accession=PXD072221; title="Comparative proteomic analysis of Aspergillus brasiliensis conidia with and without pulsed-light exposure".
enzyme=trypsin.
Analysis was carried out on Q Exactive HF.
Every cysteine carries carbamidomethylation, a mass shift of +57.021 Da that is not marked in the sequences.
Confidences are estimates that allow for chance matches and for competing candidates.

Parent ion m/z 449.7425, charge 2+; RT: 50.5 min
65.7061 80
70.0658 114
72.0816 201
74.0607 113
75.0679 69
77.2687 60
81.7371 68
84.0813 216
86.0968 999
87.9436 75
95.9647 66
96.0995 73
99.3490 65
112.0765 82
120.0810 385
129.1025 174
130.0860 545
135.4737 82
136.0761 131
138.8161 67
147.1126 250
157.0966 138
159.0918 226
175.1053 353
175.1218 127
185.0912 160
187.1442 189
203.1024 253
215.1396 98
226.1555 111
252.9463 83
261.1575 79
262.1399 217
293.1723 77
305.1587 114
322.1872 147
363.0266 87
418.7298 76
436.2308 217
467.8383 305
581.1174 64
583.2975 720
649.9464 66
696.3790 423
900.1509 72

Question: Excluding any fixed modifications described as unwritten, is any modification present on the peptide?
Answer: Modifications to report: none.

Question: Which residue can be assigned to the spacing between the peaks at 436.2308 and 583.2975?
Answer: Gap 147.0667: phenylalanine (F), residue mass 147.0684.

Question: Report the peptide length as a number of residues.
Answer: Residues: 7.

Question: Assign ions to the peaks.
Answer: a1+ 74.0607, immonium L/I 86.0968, immonium F 120.0810, a2+ 175.1053, y1+ 175.1218, b2-H2O+ 185.0912, internal-TI-CO 187.1442, b2+ 203.1024, internal-TI 215.1396, internal-IF 261.1575, y2-NH3+ 305.1587, y2+ 322.1872, y3+ 436.2308, y4+ 583.2975, y5+ 696.3790

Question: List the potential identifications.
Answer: TTIFNFR 99%

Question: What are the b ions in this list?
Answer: b2.

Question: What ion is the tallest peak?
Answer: The ion immonium L/I accounts for m/z 86.0968: the immonium ion of leucine or isoleucine.

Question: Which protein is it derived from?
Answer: Eukaryotic translation initiation factor 2A (ASPBRDRAFT_191577, A0A1L9V321), residues 300 to 306.